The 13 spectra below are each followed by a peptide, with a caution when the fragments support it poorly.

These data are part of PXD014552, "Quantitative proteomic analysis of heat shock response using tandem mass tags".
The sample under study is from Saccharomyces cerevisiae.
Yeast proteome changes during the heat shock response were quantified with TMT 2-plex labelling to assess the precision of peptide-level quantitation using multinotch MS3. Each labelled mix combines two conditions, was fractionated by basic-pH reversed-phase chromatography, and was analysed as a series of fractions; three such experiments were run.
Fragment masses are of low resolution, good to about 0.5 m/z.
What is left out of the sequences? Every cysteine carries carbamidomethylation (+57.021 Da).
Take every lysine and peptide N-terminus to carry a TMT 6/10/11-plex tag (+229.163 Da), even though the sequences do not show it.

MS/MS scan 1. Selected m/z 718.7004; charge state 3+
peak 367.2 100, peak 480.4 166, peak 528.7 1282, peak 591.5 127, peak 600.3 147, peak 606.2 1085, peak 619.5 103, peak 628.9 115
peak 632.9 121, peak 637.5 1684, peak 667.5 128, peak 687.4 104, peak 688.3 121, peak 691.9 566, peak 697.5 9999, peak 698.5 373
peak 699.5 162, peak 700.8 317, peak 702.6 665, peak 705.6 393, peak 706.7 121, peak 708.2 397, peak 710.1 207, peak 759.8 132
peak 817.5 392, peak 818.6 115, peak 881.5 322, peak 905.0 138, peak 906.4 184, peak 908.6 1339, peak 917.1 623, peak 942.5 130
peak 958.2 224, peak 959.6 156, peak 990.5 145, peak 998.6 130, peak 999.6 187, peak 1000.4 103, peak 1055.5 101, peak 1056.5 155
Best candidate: unassigned
Neutral mass: 2153.079 Da

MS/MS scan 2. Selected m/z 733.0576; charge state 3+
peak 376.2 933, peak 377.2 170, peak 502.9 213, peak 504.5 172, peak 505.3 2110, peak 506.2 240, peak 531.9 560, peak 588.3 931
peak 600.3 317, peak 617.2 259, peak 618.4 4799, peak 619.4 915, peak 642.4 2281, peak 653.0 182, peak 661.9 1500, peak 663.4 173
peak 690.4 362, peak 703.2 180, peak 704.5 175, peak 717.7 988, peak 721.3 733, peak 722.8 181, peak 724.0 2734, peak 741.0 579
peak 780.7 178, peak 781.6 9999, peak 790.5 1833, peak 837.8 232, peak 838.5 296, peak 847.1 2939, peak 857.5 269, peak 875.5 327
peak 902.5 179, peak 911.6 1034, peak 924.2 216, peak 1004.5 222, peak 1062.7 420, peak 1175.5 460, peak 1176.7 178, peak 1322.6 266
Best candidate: VSCQENDLFGTVIEK - 99%
Formula: C90[13C]8H159N21[15N]2O31S
Precursor mass error: +0.3 ppm
Protein: Nuclear protein localization protein 4 (NPL4, P33755)
Neutral mass: 2196.151 Da
Order taken from the database: V1-D7
Peak assignments: b12-H2O++ at 781.6; y3 at 618.4; b13++ at 847.1; y2 at 505.3; b12++ at 790.5; b9++ at 661.9; b14++ at 911.6; y1 at 376.2; b8++ at 588.3; y3 isotope at 619.4; b11++ at 741.0; b7++ at 531.9; b8 at 1175.5; b10++ at 690.4; y6 at 875.5; y3-H2O at 600.3; y6-H2O at 857.5; b9 at 1322.6; y2 isotope at 506.2; y7-H2O at 1004.5; y7-H2O++ at 502.9; b8 isotope at 1176.7; y1 isotope at 377.2

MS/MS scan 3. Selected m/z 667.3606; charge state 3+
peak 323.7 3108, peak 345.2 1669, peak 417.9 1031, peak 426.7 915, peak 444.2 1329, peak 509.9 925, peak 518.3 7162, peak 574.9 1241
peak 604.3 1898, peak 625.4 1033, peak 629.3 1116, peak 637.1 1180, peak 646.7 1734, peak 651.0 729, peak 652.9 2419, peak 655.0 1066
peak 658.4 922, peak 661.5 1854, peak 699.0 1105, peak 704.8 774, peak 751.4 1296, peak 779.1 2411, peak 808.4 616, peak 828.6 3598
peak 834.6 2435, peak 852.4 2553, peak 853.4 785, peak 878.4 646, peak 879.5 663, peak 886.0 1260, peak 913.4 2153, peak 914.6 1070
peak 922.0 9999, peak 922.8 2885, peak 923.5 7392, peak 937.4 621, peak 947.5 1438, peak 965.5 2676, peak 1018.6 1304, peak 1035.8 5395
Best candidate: DVCFTIPYEGGKR - 99%
Formula: C84[13C]8H144N20[15N]2O25S
Precursor mass error: -0.2 ppm
Protein: Protein SNQ2 (SNQ2, P32568)
Neutral mass: 1999.060 Da
Order taken from the database: P7-E9, G10-K12
Peak assignments: y7++ at 518.3; y12++ at 828.6; y4++ at 323.7; b6 at 965.5; b5 at 852.4; y11++ at 779.1; b12++ at 913.4; b3 at 604.3; precursor-H2O+++ at 661.5; b1 at 345.2; b6-H2O at 947.5; b2 at 444.2; y7-NH3 at 1018.6; b4 at 751.4; y8++ at 574.9; y10++ at 699.0; y9++ at 625.4; b5 isotope at 853.4

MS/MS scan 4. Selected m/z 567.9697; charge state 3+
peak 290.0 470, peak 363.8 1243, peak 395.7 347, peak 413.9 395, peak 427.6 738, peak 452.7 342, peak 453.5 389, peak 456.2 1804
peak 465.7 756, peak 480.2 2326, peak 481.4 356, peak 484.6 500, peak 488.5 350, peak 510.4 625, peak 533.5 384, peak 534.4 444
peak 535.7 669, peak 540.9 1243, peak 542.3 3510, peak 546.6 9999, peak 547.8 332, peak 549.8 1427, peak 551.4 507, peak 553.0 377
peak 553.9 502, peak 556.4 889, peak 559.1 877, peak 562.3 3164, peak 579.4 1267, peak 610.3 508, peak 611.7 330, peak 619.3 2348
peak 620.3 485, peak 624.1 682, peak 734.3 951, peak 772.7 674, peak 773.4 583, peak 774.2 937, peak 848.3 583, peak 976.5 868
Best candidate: IHVM[+15.9949]QNDYPALR - 99%
Formula: C72[13C]4H121N20[15N]O21S
Precursor mass error: +0.1 ppm
Protein: Nicotinamide mononucleotide adenylyltransferase (POF1, P25576)
Neutral mass: 1700.887 Da
Order taken from the database: I1-H2, P9-R12
Peak assignments: b7++ at 542.3; y9++ at 562.3; y5 at 619.3; b2 at 480.2; y4 at 456.2; b3 at 579.4; b4++ at 363.8; y6 at 734.3; y8 at 976.5; y7 at 848.3; a3 at 551.4; y5 isotope at 620.3; b2 isotope at 481.4; y10++ at 611.7

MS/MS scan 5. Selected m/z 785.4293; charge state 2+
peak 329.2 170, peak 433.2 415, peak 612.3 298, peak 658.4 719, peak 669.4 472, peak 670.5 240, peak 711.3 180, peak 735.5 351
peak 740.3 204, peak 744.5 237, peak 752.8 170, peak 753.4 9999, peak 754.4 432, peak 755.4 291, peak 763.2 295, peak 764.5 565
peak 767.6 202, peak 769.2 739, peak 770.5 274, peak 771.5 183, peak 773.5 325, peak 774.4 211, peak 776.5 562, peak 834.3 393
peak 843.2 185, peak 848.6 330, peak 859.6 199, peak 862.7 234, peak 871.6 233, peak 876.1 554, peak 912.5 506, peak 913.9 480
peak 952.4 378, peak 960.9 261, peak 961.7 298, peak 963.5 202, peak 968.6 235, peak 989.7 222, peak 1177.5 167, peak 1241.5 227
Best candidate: no peptide assigned
Neutral mass: 1568.844 Da

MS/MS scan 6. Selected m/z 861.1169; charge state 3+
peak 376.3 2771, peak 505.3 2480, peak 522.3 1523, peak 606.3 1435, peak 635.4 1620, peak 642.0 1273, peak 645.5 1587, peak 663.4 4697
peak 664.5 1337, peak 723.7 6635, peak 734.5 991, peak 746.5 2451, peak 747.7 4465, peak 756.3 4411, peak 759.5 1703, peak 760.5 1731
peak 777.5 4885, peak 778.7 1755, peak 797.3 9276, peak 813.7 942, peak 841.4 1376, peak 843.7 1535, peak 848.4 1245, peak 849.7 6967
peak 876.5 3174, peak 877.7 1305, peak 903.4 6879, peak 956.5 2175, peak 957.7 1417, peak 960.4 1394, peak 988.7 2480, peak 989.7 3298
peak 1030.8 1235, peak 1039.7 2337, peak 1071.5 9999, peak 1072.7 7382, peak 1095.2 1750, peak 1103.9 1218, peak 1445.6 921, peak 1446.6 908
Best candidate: LNECPLDPGGYFIVNGTEK - 99%
Formula: C110[13C]8H183N25[15N]2O35S
Precursor mass error: -0.4 ppm
Protein: DNA-directed RNA polymerase III subunit RPC2 (RET1, P22276)
Neutral mass: 2580.329 Da
Order taken from the database: L1-C4, P5-L6, P8-G10
Peak assignments: b7 at 1071.5; b12++ at 797.3; b14++ at 903.4; b11++ at 723.7; y5 at 777.5; y4 at 663.4; y12++ at 756.3; y7 at 989.7; y6 at 876.5; y1 at 376.3; y2 at 505.3; b16++ at 988.7; b4 at 746.5; b6 at 956.5; y5 isotope at 778.7; y5-NH3 at 760.5; y5-H2O at 759.5; y4-H2O at 645.5; y3 at 606.3; b6 isotope at 957.7; b15++ at 960.4; y4 isotope at 664.5; y6 isotope at 877.7; b10++ at 642.0; b18++ at 1103.9; y13++ at 813.7; b11 at 1445.6; b11 isotope at 1446.6

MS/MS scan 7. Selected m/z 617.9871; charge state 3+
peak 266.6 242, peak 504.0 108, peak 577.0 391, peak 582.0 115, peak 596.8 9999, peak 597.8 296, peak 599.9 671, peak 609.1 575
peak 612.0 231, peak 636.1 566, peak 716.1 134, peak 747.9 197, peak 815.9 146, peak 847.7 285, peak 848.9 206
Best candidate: not identified
Neutral mass: 1850.939 Da

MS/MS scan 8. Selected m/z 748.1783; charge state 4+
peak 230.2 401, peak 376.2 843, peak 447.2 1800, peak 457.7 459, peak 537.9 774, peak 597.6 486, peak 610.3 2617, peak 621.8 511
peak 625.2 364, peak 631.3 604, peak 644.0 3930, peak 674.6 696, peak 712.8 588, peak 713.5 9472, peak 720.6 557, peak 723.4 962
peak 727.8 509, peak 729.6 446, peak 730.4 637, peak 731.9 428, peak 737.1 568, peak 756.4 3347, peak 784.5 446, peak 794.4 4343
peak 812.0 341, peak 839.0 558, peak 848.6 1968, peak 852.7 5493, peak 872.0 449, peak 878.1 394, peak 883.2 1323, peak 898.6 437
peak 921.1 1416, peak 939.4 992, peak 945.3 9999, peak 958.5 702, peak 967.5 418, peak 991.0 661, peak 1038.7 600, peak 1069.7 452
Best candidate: ITLKCPDKFTMDELYAK - 99%
Formula: C125[13C]16H229N25[15N]4O36S2
Precursor mass error: +0.0 ppm
Protein: Peptidyl-tRNA hydrolase 2 (PTH2, P34222)
Neutral mass: 2988.684 Da
Order taken from the database: T2-K4, P6-D7, K8-M11
Peak assignments: b12+++ at 713.5; y10++ at 852.7; b14+++ at 794.4; b7++ at 644.0; b13+++ at 756.4; y3 at 610.3; b15+++ at 848.6; y2 at 447.2; y16+++ at 883.2; y4 at 723.4; y1 at 376.2; b5++ at 537.9; y12++ at 958.5; y13++ at 1038.7; b4++ at 457.7; b12++ at 1069.7; y6 at 967.5

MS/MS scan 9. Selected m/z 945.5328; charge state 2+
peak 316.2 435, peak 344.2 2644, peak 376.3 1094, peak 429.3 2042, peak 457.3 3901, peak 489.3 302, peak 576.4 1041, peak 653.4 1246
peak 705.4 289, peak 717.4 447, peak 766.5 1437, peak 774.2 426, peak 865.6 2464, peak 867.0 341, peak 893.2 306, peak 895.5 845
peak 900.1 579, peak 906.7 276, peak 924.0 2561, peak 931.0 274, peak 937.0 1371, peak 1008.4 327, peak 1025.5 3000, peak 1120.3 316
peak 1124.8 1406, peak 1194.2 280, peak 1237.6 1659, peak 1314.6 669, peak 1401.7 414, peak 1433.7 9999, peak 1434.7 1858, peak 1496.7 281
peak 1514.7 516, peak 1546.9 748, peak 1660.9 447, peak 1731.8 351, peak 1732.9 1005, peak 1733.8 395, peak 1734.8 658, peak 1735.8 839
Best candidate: NIPVLVCCESLK - 99%
Formula: C77[13C]8H146N18[15N]2O23S2
Precursor mass error: -0.5 ppm
Protein: Translation initiation factor eIF2B subunit delta (GCD2, P12754)
Neutral mass: 1889.051 Da
Order taken from the database: P3-V4
Peak assignments: y10 at 1433.7; b2 at 457.3; y6 at 1025.5; b1 at 344.2; b6 at 865.6; a2 at 429.3; y10 isotope at 1434.7; y8 at 1237.6; b5 at 766.5; b4 at 653.4; y1 at 376.3; y3 at 576.4; y11 at 1546.9; b9 at 1314.6; b11 at 1514.7; y10++ at 717.4; a1 at 316.2; y11++ at 774.2; b10 at 1401.7; y6-NH3 at 1008.4; y2 at 489.3; y4 at 705.4; b11-H2O at 1496.7

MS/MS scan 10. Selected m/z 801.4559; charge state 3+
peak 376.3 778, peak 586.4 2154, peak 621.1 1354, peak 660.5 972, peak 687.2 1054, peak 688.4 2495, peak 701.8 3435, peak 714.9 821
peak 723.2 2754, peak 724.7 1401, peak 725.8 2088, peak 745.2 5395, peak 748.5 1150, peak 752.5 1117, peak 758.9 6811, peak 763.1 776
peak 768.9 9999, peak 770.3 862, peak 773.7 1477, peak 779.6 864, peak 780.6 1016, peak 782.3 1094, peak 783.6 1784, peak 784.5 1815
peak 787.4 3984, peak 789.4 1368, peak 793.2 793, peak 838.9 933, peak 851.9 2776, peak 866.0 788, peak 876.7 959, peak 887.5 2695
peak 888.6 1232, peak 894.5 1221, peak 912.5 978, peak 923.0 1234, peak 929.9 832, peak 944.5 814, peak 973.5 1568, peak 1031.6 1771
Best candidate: no peptide assigned
Neutral mass: 2401.346 Da

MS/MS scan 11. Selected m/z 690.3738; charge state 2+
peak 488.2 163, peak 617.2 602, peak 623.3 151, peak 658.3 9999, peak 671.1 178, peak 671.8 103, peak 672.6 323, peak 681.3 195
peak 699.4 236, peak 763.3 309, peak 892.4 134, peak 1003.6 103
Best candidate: no confident match
Neutral mass: 1378.733 Da

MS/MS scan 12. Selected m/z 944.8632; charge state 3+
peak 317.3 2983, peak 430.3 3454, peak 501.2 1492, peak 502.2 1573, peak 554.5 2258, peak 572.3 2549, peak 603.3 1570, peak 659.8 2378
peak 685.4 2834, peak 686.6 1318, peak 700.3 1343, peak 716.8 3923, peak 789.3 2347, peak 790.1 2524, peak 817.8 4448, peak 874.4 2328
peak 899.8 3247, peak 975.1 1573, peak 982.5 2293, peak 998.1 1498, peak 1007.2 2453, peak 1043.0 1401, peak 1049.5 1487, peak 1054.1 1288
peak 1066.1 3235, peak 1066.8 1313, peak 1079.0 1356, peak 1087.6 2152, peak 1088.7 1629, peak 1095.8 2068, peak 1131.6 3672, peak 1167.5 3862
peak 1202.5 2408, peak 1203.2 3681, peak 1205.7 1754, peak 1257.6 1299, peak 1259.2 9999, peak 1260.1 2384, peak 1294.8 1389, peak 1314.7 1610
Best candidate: no reliable match
Neutral mass: 2831.568 Da

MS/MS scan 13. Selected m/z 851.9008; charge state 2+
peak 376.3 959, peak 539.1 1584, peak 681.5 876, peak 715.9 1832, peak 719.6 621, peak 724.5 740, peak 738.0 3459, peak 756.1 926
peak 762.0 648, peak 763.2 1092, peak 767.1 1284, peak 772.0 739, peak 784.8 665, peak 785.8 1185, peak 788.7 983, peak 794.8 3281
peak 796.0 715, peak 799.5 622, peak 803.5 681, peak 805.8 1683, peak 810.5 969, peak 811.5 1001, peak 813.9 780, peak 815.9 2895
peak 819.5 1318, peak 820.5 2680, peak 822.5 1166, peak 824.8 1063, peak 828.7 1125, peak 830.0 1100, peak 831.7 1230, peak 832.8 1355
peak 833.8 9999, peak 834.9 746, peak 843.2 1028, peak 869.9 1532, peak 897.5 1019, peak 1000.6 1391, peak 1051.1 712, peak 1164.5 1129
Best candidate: no confident match
Neutral mass: 1701.787 Da